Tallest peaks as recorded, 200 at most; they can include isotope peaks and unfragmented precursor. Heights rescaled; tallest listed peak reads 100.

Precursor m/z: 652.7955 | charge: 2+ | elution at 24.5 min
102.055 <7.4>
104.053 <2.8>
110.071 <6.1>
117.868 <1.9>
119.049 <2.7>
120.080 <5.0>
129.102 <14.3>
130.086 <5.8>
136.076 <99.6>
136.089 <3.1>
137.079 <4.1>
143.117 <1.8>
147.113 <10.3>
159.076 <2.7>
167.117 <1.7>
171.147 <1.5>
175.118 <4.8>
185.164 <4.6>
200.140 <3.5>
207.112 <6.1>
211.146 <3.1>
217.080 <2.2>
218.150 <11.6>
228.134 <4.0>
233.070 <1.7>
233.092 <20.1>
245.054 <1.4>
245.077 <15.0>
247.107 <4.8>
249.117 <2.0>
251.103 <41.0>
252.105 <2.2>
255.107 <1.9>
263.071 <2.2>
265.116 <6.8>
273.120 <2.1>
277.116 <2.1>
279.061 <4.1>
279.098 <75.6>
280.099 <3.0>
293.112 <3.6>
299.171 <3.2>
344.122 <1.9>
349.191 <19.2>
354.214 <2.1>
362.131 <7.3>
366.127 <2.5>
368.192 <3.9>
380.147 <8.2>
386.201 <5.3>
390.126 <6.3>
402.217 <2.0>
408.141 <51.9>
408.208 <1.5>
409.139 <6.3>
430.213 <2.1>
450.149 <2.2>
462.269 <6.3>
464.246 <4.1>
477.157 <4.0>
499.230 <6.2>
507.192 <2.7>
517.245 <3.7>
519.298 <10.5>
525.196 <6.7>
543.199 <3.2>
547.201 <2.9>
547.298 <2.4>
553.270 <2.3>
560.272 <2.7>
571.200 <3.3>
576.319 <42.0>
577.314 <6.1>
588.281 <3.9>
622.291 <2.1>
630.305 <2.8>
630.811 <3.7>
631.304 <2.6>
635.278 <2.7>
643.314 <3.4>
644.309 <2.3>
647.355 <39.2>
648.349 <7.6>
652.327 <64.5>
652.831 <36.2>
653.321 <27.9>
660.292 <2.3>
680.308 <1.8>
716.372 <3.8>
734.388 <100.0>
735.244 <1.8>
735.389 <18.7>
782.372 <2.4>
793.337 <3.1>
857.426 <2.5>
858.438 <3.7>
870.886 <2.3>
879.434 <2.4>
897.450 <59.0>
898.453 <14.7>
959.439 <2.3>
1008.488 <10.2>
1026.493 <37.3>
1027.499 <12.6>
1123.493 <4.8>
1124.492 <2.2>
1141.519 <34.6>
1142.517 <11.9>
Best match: YDEYSAGGLMAK
Probability: 99%
PTMs: none; Error: +0.8 ppm; Explained intensity: 69%; Backbone bonds with an ion: 10 of 11
Fragment annotation:
| m/z | ion |
|---|---|
| 102.055 | Imm-E |
| 104.053 | Imm-M |
| 129.102 | y1-H2O |
| 130.086 | y1-NH3 |
| 136.076 | Imm-Y |
| 137.079 | Imm-Y 13C |
| 147.113 | y1 |
| 159.076 | int SA |
| 200.140 | y2-H2O |
| 217.080 | int DE-CO |
| 218.150 | y2 |
| 228.134 | int GGL |
| 245.077 | int DE |
| 251.103 | a2 |
| 252.105 | a2 13C |
| 265.116 | int EY-CO |
| 273.120 | int SAGG |
| 279.098 | b2 |
| 280.099 | b2 13C |
| 293.112 | int EY |
| 299.171 | int AGGL |
| 349.191 | y3 |
| 380.147 | a3 |
| 390.126 | b3-H2O |
| 408.141 | b3 |
| 519.298 | y5 |
| 571.200 | b4 |
| 576.319 | y6 |
| 647.355 | y7 |
| 716.372 | y8-H2O |
| 734.388 | y8 |
| 735.389 | y8 13C |
| 879.434 | y9-H2O |
| 897.450 | y9 |
| 898.453 | y9 13C |
| 1008.488 | y10-H2O |
| 1026.493 | y10 |
| 1027.499 | y10 13C |
| 1141.519 | y11 |
| 1142.517 | y11 13C |

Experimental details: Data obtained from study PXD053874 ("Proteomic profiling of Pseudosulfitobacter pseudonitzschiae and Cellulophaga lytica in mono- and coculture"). Species in the dataset: Cellulophaga lytica and Pseudosulfitobacter pseudonitzschiae. Sample details: material: cells from agar colonies; medium: RMAR agar (1.2% agar). Protease for the digest: trypsin. Fragmentation by HCD; spectra measured on Orbitrap Exploris 480.